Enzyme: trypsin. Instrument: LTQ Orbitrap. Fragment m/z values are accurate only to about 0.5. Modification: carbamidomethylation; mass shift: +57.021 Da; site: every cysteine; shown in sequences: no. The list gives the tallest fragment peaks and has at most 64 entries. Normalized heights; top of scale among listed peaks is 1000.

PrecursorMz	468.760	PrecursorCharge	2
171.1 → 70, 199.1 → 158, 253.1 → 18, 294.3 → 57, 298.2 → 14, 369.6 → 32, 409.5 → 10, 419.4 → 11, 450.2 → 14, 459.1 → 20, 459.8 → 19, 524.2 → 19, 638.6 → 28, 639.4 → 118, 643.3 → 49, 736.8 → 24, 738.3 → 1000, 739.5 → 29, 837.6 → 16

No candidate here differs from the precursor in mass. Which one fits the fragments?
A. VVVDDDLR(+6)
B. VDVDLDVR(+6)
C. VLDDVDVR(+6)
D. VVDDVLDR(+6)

Answer: A, VVVDDDLR(+6).

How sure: almost certain, 99%
Peak labels:
- 171.1: a2
- 199.1: b2
- 294.3: y2
- 298.2: b3
- 369.6: y6^2+
- 639.4: y5
- 643.3: b6
- 738.3: y6
- 739.5: y6 isotope